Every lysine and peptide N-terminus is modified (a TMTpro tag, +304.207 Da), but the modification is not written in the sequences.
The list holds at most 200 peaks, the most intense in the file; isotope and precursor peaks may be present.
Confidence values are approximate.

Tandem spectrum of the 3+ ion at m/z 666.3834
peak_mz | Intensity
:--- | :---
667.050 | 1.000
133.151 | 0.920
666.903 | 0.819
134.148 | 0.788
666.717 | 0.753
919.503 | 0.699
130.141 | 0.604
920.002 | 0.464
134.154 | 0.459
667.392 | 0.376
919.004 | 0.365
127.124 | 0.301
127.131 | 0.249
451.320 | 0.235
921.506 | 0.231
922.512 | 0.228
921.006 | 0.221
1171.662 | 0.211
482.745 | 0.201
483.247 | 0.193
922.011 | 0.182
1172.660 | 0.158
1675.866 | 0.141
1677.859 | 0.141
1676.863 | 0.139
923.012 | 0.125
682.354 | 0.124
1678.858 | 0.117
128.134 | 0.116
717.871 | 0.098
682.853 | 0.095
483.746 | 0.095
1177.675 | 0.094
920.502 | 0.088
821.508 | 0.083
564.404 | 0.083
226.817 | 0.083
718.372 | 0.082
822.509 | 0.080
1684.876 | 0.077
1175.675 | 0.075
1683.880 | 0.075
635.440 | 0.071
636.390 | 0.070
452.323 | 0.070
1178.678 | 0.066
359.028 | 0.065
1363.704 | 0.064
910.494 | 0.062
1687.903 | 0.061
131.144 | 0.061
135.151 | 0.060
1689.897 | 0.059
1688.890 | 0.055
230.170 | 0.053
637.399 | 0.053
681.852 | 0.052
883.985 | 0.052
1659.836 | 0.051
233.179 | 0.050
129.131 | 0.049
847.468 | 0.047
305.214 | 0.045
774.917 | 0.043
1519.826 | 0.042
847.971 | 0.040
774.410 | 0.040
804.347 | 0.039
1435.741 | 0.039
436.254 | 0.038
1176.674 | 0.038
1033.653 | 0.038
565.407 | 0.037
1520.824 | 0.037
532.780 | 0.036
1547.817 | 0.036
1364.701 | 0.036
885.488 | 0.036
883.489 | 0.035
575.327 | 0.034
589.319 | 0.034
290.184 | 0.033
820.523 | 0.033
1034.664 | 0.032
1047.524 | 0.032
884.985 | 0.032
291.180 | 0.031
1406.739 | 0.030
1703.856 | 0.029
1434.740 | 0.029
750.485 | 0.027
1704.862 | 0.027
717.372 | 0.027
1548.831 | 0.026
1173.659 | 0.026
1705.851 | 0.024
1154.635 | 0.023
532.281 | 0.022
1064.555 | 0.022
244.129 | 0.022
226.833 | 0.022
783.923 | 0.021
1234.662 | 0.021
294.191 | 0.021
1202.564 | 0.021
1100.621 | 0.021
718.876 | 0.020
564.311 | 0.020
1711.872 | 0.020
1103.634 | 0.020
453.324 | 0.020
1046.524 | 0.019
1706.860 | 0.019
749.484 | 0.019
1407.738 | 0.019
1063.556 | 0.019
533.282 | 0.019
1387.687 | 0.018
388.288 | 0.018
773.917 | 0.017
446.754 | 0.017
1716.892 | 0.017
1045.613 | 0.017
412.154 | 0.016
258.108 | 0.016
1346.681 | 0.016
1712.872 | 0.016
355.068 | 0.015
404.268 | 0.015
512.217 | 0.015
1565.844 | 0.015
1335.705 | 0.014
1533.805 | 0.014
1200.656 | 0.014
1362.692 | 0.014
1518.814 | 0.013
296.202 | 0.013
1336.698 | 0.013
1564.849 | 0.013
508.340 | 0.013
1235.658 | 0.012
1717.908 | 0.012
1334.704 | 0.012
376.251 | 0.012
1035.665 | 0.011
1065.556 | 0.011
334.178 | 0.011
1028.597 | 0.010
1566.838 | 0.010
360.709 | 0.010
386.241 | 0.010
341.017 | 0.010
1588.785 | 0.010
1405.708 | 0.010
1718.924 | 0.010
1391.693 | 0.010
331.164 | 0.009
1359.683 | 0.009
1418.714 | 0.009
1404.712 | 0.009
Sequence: MQREDVLGEALK
Confidence: 0.99
Modifications: only the fixed ones; Calculated mass: 1996.1272 Da; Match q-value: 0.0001; Residues whose order the peaks leave open: E4-D5, G8-E9
Peaks accounted for: [(127.124, "reporter"), (127.131, "reporter"), (128.134, "reporter"), (129.131, "reporter"), (130.141, "reporter"), (131.144, "reporter"), (133.151, "reporter"), (134.148, "reporter"), (134.154, "reporter"), (135.151, "reporter"), (305.214, "tag ion"), (360.709, "b3^2"), (436.254, "b1"), (451.320, "y1"), (452.323, "y1 isotope"), (453.324, "y1 2nd isotope"), (482.745, "b5^2"), (483.247, "b5^2 isotope"), (483.746, "b5^2 2nd isotope"), (532.281, "b6^2"), (564.311, "b2"), (564.404, "y2"), (565.407, "y2 isotope"), (635.440, "y3"), (681.852, "b9^2"), (717.372, "b10^2"), (773.917, "b11^2"), (821.508, "y5"), (822.509, "y5 isotope"), (1033.653, "y7"), (1034.664, "y7 isotope"), (1035.665, "y7 2nd isotope"), (1046.524, "b6-17"), (1063.556, "b6"), (1064.555, "b6 isotope"), (1065.556, "b6 2nd isotope"), (1334.704, "a9"), (1335.705, "a9 isotope"), (1336.698, "a9 2nd isotope"), (1362.692, "b9")]

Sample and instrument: The enzyme used for digestion was trypsin. The experiment used Orbitrap Fusion Lumos as its mass spectrometer.